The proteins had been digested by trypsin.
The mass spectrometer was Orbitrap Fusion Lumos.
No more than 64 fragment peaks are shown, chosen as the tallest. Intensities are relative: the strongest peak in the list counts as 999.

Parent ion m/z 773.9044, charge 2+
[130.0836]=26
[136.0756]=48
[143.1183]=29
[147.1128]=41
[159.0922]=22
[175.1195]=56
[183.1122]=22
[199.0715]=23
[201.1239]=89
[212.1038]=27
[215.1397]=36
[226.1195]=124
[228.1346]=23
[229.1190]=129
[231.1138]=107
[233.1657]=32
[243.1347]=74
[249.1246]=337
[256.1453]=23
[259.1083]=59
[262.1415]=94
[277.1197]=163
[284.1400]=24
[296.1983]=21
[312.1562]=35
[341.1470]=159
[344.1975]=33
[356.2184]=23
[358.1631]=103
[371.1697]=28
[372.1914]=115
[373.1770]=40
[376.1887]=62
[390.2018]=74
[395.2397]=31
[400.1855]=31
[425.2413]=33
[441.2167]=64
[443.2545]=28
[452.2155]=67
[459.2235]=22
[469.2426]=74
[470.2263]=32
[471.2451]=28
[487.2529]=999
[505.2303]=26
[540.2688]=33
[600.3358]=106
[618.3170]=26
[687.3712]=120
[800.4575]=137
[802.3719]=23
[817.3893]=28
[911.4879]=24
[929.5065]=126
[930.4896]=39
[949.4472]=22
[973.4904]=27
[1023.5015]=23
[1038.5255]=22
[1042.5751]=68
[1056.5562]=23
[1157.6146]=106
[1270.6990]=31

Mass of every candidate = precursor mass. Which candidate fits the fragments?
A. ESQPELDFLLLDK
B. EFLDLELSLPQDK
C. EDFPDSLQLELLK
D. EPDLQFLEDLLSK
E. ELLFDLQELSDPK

The peptide is EFLDLELSLPQDK (B). Match counts for b and y ions: 2 for A, 14 for B, 1 for C, 1 for D and 5 for E.

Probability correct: 99%
Fragment ions:
m/z 147.1128: y1 +K
m/z 262.1415: y2 +D
m/z 487.2529: y4 +PQ
m/z 600.3358: y5 +L
m/z 687.3712: y6 +S
m/z 800.4575: y7 +L
m/z 929.5065: y8 +E
m/z 1042.5751: y9 +L
m/z 1270.6990: y11 +LD
m/z 277.1197: b2 +EF
m/z 390.2018: b3 +L
m/z 505.2303: b4 +D
m/z 618.3170: b5 +L
m/z 1157.6146: b10
m/z 373.1770: y3-NH3
m/z 469.2426: y4-H2O
m/z 470.2263: y4-NH3
m/z 911.4879: y8-H2O
m/z 259.1083: b2-H2O
m/z 372.1914: b3-H2O
m/z 249.1246: a2
m/z 183.1122: int LS-H2O
m/z 201.1239: int LS
m/z 215.1397: int LE-CO
m/z 226.1195: int PQ
m/z 229.1190: int LD
m/z 243.1347: int LE
m/z 341.1470: int PQD
m/z 356.2184: int LEL
m/z 358.1631: int DLE
m/z 376.1887: int FLD
m/z 443.2545: int LELS
m/z 471.2451: int LDLE